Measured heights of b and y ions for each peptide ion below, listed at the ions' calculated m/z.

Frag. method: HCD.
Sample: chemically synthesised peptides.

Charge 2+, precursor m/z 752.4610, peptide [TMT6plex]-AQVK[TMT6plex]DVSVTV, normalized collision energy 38
219.134 | 7 "y(2)"
301.207 | 12 "b(1)"
429.266 | 10 "b(2)"
500.813 | 100 "b(5)(2+)"
528.334 | 7 "b(3)"
550.347 | 32 "b(6)(2+)"
593.863 | 79 "b(7)(2+)"
643.398 | 33 "b(8)(2+)"
693.922 | 20 "b(9)(2+)"
885.592 | 1 "b(4)"
976.588 | 4 "y(7)"
1000.619 | 5 "b(5)"
1075.656 | 2 "y(8)"
1099.688 | 2 "b(6)"
1186.720 | 4 "b(7)"
1203.715 | 3 "y(9)"

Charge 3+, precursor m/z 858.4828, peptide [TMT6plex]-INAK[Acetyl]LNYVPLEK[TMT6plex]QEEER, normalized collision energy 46
175.119 | 55 "y(1)"
304.162 | 41 "y(2)"
343.254 | 84 "b(1)"
349.724 | 9 "b(4)(2+)"
406.266 | 2 "b(5)(2+)"
433.204 | 15 "y(3)"
457.297 | 72 "b(2)"
524.285 | 4 "y(6)(2+)"
528.334 | 65 "b(3)"
544.819 | 3 "b(7)(2+)"
562.247 | 7 "y(4)"
690.305 | 4 "y(5)"
693.875 | 4 "y(9)(2+)"
698.440 | 100 "b(4)"
811.524 | 27 "b(5)"
925.567 | 32 "b(6)"
1047.563 | 7 "y(6)"
1088.630 | 4 "b(7)"
1176.606 | 1 "y(7)"
1289.690 | 1 "y(8)"
1386.743 | 15 "y(9)"
1485.811 | 2 "y(10)"

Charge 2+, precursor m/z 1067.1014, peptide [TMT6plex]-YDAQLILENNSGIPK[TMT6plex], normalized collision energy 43
376.276 | 21 "y(1)"
393.234 | 15 "b(1)"
473.328 | 100 "y(2)"
508.260 | 58 "b(2)"
579.298 | 22 "b(3)"
586.413 | 2 "y(3)"
643.434 | 2 "y(4)"
707.356 | 54 "b(4)"
730.466 | 2 "y(5)"
820.440 | 29 "b(5)"
933.524 | 11 "b(6)"
1046.608 | 3 "b(7)"
1175.651 | 1 "b(8)"

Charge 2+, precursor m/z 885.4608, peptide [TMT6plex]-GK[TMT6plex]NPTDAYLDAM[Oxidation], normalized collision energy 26
166.053 | 7 "y(1)"
237.090 | 7 "y(2)"
352.117 | 6 "y(3)"
465.201 | 6 "y(4)"
536.314 | 47 "b(6)(2+)"
571.832 | 8 "b(7)(2+)"
628.265 | 3 "y(5)"
644.450 | 1 "b(2)"
653.364 | 24 "b(8)(2+)"
699.302 | 6 "y(6)"
709.906 | 36 "b(9)(2+)"
758.492 | 5 "b(3)"
767.419 | 100 "b(10)(2+)"
802.938 | 59 "b(11)(2+)"
956.593 | 1 "b(5)"
1012.429 | 2 "y(9)"
1071.620 | 7 "b(6)"
1142.657 | 2 "b(7)"
1305.720 | 2 "b(8)"
1418.804 | 2 "b(9)"

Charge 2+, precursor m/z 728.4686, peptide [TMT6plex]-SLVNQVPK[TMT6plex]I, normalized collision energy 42
317.202 | 44 "b(1)"
430.286 | 53 "b(2)"
489.360 | 7 "y(2)"
529.355 | 28 "b(3)"
586.413 | 100 "y(3)"
643.398 | 28 "b(4)"
662.921 | 3 "b(8)(2+)"
685.481 | 10 "y(4)"
771.456 | 48 "b(5)"
813.540 | 2 "y(5)"
870.525 | 18 "b(6)"
927.582 | 4 "y(6)"
1026.651 | 2 "y(7)"
1139.735 | 1 "y(8)"

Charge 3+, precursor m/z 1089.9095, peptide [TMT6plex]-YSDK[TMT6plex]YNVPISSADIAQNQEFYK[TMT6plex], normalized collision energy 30
376.276 | 57 "y(1)"
480.266 | 5 "b(2)"
539.339 | 29 "y(2)"
595.292 | 19 "b(3)"
615.332 | 62 "b(6)(2+)"
664.866 | 90 "b(7)(2+)"
686.407 | 33 "y(3)"
713.393 | 10 "b(8)(2+)"
769.935 | 24 "b(9)(2+)"
813.451 | 19 "b(10)(2+)"
815.450 | 33 "y(4)"
856.967 | 10 "b(11)(2+)"
892.485 | 14 "b(12)(2+)"
943.509 | 19 "y(5)"
949.999 | 100 "b(13)(2+)"
970.502 | 10 "y(15)(2+)"
1006.541 | 29 "b(14)(2+)"
1042.059 | 29 "b(15)(2+)"
1057.552 | 67 "y(6)"
1106.089 | 10 "b(16)(2+)"
1185.610 | 24 "y(7)"
1229.657 | 29 "b(6)"
1256.647 | 43 "y(8)"
1328.725 | 48 "b(7)"
1484.758 | 14 "y(10)"
1555.795 | 19 "y(11)"
1939.996 | 10 "y(15)"

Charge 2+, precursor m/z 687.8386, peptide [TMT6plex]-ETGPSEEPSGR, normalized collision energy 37
175.119 | 22 "y(1)"
232.140 | 7 "y(2)"
359.213 | 44 "b(1)"
416.225 | 100 "y(4)"
460.260 | 19 "b(2)"
517.282 | 22 "b(3)"
545.268 | 30 "y(5)"
674.310 | 5 "y(6)"
701.367 | 10 "b(5)"
830.409 | 37 "b(6)"
858.395 | 18 "y(8)"
915.417 | 21 "y(9)"
959.452 | 66 "b(7)"
1016.464 | 33 "y(10)"
1143.537 | 3 "b(9)"

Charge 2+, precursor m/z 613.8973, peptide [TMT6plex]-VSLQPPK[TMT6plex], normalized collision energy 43
329.239 | 48 "b(1)"
376.276 | 100 "y(1)"
416.271 | 83 "b(2)"
473.328 | 69 "y(2)"
529.355 | 45 "b(3)"
570.381 | 99 "y(3)"
657.413 | 48 "b(4)"
698.440 | 2 "y(4)"
754.466 | 1 "b(5)"
811.524 | 1 "y(5)"
898.556 | 3 "y(6)"